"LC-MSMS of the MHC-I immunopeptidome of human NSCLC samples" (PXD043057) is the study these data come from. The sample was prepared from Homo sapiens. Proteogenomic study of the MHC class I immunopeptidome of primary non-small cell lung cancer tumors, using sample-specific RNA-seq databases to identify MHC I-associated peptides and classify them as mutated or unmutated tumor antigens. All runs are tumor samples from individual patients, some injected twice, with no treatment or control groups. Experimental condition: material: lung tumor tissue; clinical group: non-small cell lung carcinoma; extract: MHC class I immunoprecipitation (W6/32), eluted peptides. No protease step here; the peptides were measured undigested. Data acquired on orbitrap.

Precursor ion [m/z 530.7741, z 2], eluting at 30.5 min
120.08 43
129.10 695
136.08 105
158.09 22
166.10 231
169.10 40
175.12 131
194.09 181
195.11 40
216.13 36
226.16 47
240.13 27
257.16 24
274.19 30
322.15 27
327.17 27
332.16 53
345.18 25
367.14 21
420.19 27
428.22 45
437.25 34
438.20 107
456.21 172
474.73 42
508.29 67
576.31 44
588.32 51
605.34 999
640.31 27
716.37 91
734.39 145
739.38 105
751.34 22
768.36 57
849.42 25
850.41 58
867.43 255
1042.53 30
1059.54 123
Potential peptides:
* (pyro)-QSKEPAYVR (confidence 99%)
Molecular formula: C47H73N13O15
Monoisotopic mass: 1059.5349 Da
Mass error: -1.2 ppm
Measured neutral mass: 1059.534 Da
Residues the ladder does not order: Q1-K3
Peak identities: 175.12 y1 +R; 274.19 y2 +V; 437.25 y3 +Y; 508.29 y4 +A; 605.34 y5 +P; 734.39 y6 +E; 327.17 b3 +(pyro)-QSK; 456.21 b4 +E; 158.09 y1-NH3; 257.16 y2-NH3; 588.32 y5-NH3; 716.37 y6-H2O; 438.20 b4-H2O; 428.22 a4; 169.10 int(PA); 216.13 int(SK); 332.16 int(PAY); 345.18 int(SKE); 136.08 imm Y